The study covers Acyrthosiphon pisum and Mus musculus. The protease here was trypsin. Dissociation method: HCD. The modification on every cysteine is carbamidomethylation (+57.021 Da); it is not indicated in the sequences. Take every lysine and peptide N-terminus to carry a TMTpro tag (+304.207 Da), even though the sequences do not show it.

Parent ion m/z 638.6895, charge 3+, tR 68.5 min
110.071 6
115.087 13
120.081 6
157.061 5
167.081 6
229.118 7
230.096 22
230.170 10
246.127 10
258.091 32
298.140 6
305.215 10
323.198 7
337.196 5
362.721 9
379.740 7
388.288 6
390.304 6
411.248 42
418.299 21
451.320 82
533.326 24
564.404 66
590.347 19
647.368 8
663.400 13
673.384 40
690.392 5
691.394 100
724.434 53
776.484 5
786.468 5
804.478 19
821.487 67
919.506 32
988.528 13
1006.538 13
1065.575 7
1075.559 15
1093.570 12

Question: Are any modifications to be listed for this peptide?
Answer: No reportable modification.

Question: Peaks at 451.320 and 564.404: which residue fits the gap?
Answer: Gap 113.084: leucine or isoleucine (L/I), residue mass 113.084.

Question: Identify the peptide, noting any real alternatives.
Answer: IDGTIDSSPCLK - 0.99

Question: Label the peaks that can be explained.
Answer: y1 451.320; y2 564.404; y3 724.434; y3(2+) 362.721; y4 821.487; y4(2+) 411.248; b1 418.299; b2 533.326; b3 590.347; b4 691.394; b5 804.478; b6 919.506; b7 1006.538; b8 1093.570; b4-18 673.384; b5-18 786.468; b7-18 988.528; b8-18 1075.559; a1 390.304; a4 663.400; a5 776.484; a8 1065.575; internal ID 229.118; internal PC-28 230.096; internal PC 258.091; whole tag 305.215

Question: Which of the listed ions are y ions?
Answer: y1, y2, y3 and y4.

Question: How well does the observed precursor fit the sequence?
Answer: The error is +2.2 ppm, given a calculated m/z of 638.6881.